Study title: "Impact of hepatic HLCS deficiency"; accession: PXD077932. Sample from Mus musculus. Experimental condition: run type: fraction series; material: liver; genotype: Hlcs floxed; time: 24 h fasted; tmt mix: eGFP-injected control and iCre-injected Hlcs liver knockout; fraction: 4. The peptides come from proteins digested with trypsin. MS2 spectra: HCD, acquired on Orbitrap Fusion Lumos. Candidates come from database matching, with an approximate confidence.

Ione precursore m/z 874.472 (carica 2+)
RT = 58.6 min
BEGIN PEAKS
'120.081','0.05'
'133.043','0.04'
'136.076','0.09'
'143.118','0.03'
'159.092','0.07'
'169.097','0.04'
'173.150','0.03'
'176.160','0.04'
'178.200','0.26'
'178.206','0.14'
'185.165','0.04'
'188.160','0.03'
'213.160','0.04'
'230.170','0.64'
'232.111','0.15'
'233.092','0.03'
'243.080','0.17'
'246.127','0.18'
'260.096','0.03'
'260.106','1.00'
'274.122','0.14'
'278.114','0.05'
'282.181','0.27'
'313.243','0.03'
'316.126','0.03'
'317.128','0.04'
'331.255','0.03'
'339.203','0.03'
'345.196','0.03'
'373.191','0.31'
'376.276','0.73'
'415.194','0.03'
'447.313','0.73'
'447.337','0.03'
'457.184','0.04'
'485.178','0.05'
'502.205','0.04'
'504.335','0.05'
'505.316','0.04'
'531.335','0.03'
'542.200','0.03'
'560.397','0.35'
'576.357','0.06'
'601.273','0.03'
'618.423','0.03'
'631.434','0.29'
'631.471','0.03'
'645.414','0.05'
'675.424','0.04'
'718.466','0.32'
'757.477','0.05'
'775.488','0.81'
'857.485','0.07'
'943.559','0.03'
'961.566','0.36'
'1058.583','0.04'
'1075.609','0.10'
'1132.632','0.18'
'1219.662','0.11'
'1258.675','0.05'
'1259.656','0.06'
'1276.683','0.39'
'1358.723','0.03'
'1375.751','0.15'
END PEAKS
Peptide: VC(+57.02)IVGSGNWGSAIAK(+229.16)
Confidence in the match: 99%
Other contenders: none in contention
Molecular formula: C74[13C]4H127N20[15N]O22S | Theoretical neutral mass: 1746.9290 Da | Taxon: Mus musculus | Measured neutral mass: 1746.929 Da | Order taken from the database: V1-C2
Fragment assignments:
BEGIN PEAKS
'120.081','0.05' (?)
'133.043','0.04' (immonium C(cam))
'136.076','0.09' (?)
'143.118','0.03' (?)
'159.092','0.07' (immonium W)
'169.097','0.04' (?)
'173.150','0.03' (?)
'176.160','0.04' (?)
'178.200','0.26' (?)
'178.206','0.14' (?)
'185.165','0.04' (int. IV-CO)
'188.160','0.03' (?)
'213.160','0.04' (int. IV)
'230.170','0.64' (cleaved tag)
'232.111','0.15' (a2)
'233.092','0.03' (?)
'243.080','0.17' (?)
'246.127','0.18' (int. C(+57.02)I-CO)
'260.096','0.03' (?)
'260.106','1.00' (b2)
'274.122','0.14' (int. C(+57.02)I)
'278.114','0.05' (?)
'282.181','0.27' (?)
'313.243','0.03' (?)
'316.126','0.03' (int. GSGN)
'317.128','0.04' (?)
'331.255','0.03' (?)
'339.203','0.03' (?)
'345.196','0.03' (a3)
'373.191','0.31' (b3)
'376.276','0.73' (y1)
'415.194','0.03' (?)
'447.313','0.73' (y2)
'447.337','0.03' (?)
'457.184','0.04' (?)
'485.178','0.05' (?)
'502.205','0.04' (?)
'504.335','0.05' (?)
'505.316','0.04' (?)
'531.335','0.03' (?)
'542.200','0.03' (?)
'560.397','0.35' (y3)
'576.357','0.06' (?)
'601.273','0.03' (?)
'618.423','0.03' (?)
'631.434','0.29' (y4)
'631.471','0.03' (?)
'645.414','0.05' (?)
'675.424','0.04' (?)
'718.466','0.32' (y5)
'757.477','0.05' (y6-H2O)
'775.488','0.81' (y6)
'857.485','0.07' (?)
'943.559','0.03' (y7-H2O)
'961.566','0.36' (y7)
'1058.583','0.04' (y8-NH3)
'1075.609','0.10' (y8)
'1132.632','0.18' (y9)
'1219.662','0.11' (y10)
'1258.675','0.05' (y11-H2O)
'1259.656','0.06' (y11-NH3)
'1276.683','0.39' (y11)
'1358.723','0.03' (y12-NH3)
'1375.751','0.15' (y12)
END PEAKS